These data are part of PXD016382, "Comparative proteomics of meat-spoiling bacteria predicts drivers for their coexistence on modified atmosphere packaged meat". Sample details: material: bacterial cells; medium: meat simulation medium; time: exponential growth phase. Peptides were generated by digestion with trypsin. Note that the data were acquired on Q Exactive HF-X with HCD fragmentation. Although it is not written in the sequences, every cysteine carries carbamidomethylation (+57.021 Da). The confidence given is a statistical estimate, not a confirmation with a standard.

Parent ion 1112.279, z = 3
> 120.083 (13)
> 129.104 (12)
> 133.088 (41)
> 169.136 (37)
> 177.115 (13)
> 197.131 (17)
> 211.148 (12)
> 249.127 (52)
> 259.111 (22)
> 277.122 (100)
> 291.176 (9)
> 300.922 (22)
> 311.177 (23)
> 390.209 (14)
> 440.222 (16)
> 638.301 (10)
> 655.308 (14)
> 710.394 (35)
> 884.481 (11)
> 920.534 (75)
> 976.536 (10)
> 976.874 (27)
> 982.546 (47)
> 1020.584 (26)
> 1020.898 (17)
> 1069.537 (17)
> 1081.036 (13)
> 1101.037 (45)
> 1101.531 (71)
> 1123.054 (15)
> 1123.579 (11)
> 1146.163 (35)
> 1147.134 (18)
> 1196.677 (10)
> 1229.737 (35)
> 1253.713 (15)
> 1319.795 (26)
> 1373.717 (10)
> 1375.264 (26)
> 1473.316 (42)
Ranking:
  EFLPVNENTPLLSLHEGNTPLVPLPHLSEK, probability 0.90
Modified residues: none
Theoretical neutral mass: 3333.7609 Da
Intensity explained: 61%
Protein: Threonine synthase (thrC, A0A1D2LFQ4)
Location: 11-40
Explained peaks: imm(F) at 120.08 | y1-H2O+ at 129.10 | int(PV-CO) at 169.14 | int(PV) at 197.13 | int(LP) at 211.15 | a2+ at 249.13 | b2-H2O+ at 259.11 | b2+ at 277.12 | int(PVN) at 311.18 | b3+ at 390.21 | int(PVNE) at 440.22 | y6+ at 710.39 | y16++ at 884.48 | y8+ at 920.53 | y27+++ at 982.55 | y21++ at 1146.16 | y22++ at 1196.68 | y11+ at 1229.74 | y23++ at 1253.71 | y25++ at 1375.26 | y27++ at 1473.32